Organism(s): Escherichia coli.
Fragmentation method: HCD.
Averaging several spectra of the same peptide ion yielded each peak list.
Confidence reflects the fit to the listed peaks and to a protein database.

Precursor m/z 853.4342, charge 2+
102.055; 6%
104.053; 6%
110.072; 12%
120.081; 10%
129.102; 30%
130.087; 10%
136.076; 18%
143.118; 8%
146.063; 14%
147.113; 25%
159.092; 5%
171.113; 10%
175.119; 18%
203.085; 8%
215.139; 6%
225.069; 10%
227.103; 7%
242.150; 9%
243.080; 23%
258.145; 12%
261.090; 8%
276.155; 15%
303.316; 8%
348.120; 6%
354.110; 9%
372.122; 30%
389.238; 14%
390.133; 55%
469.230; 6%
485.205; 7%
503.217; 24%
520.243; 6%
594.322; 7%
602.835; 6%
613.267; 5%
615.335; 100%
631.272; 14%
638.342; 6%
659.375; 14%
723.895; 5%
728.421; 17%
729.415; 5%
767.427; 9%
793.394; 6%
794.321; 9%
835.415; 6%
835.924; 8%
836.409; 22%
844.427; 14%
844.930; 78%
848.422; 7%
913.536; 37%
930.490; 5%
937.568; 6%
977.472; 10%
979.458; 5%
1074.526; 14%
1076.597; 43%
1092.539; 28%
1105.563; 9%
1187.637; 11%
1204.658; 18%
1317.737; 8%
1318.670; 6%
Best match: MAIDGLKEVQESVMR
Reliability: highly likely, 90%
Share of listed intensity explained: 17%
Backbone bonds with an ion: 6 of 14
Residues the ladder does not order: M1-A2, I3-D4, G5-L6, V9-M14
Peaks accounted for:
102.055; 6% <imm. E>
104.053; 6% <imm. M>
110.072; 12% <?>
120.081; 10% <?>
129.102; 30% <?>
130.087; 10% <?>
136.076; 18% <?>
143.118; 8% <?>
146.063; 14% <?>
147.113; 25% <?>
159.092; 5% <?>
171.113; 10% <?>
175.119; 18% <y1>
203.085; 8% <b2>
215.139; 6% <?>
225.069; 10% <?>
227.103; 7% <?>
242.150; 9% <?>
243.080; 23% <?>
258.145; 12% <?>
261.090; 8% <?>
276.155; 15% <?>
303.316; 8% <?>
348.120; 6% <?>
354.110; 9% <?>
372.122; 30% <?>
389.238; 14% <?>
390.133; 55% <?>
469.230; 6% <?>
485.205; 7% <?>
503.217; 24% <?>
520.243; 6% <?>
594.322; 7% <?>
602.835; 6% <?>
613.267; 5% <?>
615.335; 100% <?>
631.272; 14% <?>
638.342; 6% <y11 2+>
659.375; 14% <?>
723.895; 5% <?>
728.421; 17% <?>
729.415; 5% <?>
767.427; 9% <?>
793.394; 6% <?>
794.321; 9% <?>
835.415; 6% <?>
835.924; 8% <?>
836.409; 22% <?>
844.427; 14% <precursor-H2O 2+>
844.930; 78% <precursor-NH3 2+>
848.422; 7% <y7>
913.536; 37% <?>
930.490; 5% <?>
937.568; 6% <?>
977.472; 10% <y8>
979.458; 5% <?>
1074.526; 14% <?>
1076.597; 43% <?>
1092.539; 28% <?>
1105.563; 9% <y9>
1187.637; 11% <?>
1204.658; 18% <?>
1317.737; 8% <?>
1318.670; 6% <?>